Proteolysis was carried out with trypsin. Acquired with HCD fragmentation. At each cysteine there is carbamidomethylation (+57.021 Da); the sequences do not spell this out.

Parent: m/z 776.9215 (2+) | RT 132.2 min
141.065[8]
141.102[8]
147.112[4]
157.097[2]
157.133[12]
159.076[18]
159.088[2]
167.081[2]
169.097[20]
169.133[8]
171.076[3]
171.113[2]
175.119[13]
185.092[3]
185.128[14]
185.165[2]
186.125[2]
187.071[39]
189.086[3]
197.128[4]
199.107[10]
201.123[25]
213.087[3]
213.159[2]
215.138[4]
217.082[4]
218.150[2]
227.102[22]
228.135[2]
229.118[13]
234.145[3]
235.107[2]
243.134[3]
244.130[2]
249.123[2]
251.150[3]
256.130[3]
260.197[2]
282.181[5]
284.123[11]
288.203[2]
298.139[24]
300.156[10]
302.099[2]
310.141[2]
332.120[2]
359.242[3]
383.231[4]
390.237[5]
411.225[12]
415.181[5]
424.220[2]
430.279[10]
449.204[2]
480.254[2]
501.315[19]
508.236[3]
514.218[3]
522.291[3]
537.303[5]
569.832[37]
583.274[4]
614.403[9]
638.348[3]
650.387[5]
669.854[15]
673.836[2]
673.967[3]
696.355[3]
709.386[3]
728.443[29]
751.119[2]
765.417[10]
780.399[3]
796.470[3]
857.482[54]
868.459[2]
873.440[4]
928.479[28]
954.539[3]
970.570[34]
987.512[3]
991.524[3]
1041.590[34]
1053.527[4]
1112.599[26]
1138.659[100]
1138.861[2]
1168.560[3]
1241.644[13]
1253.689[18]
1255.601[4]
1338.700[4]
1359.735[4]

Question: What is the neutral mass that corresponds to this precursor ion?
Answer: The calculation (m/z − 1.00728) × 2 returns 1551.828 Da.

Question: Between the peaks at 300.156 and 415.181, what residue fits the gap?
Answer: Observed difference: 115.025. Matching residue: aspartate (D). Residue mass: 115.027.

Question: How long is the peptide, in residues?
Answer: 15 residues in total.

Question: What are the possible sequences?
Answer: GELDPALENLAAALR
Posterior probability: 99%

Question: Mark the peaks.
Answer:
141.10 int(PA-CO)
157.13 int(AL-CO)
159.08 a(2)+
169.10 int(PA)
175.12 y(1)+
185.09 int(DP-CO)
185.13 int(AL)
187.07 b(2)+
201.12 int(LD-CO)
213.09 int(DP)
215.14 int(EL-CO)
228.14 int(NL)
229.12 int(LD)
243.13 int(EL)
282.18 int(PAL)
284.12 int(DPA)
288.20 y(2)+
300.16 b(3)+
359.24 y(3)+
411.23 int(PALE)
415.18 b(4)+
430.28 y(4)+
501.32 y(5)+
569.83 y(11)++
583.27 b(6)+
614.40 y(6)+
638.35 int(PALENL)
696.36 b(7)+
728.44 y(7)+
857.48 y(8)+
970.57 y(9)+
1138.66 y(11)+
1253.69 y(12)+